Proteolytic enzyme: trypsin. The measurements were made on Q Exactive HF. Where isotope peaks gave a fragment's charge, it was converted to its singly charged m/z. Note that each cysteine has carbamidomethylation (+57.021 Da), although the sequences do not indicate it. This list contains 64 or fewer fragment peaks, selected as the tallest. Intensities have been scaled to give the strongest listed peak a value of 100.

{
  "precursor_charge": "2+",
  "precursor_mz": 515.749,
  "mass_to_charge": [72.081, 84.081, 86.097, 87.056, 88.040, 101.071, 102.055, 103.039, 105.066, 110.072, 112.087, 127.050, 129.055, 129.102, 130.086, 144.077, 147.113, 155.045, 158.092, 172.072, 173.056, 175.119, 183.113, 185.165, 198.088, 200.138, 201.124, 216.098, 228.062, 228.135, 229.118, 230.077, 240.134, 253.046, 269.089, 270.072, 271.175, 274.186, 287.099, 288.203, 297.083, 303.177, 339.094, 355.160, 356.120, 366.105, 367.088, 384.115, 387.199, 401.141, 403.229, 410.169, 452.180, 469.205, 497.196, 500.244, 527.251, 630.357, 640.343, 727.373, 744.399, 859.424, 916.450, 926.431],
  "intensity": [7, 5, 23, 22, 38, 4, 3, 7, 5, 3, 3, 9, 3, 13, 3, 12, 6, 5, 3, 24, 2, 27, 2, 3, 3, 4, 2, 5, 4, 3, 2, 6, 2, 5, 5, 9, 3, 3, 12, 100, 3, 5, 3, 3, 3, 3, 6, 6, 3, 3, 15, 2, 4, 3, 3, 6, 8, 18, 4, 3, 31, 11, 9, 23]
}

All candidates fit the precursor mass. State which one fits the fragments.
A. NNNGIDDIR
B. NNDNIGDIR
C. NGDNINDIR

Choose C, NGDNINDIR. The b and y ions that match come to 4 for A, 4 for B and 10 for C.

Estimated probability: 99%
Assignments: {"y1": 175.119, "y2": 288.203, "y3": 403.229, "y5": 630.357, "y6": 744.399, "y7": 859.424, "y8": 916.450, "b2": 172.072, "b3": 287.099, "b4": 401.141, "y1-NH3": 158.092, "y2-NH3": 271.175, "y4-NH3": 500.244, "y6-NH3": 727.373, "b2-NH3": 155.045, "b3-H2O": 269.089, "b3-NH3": 270.072, "b4-NH3": 384.115, "b5-NH3": 497.196, "a1": 87.056, "a2": 144.077, "internal GD": 173.056, "internal NI-CO": 200.138, "internal DI-CO": 201.124, "internal NI": 228.135, "internal DI": 229.118, "internal DN": 230.077, "Imm-L/I": 86.097, "Imm-D": 88.040, "Imm-R-NH3": 112.087}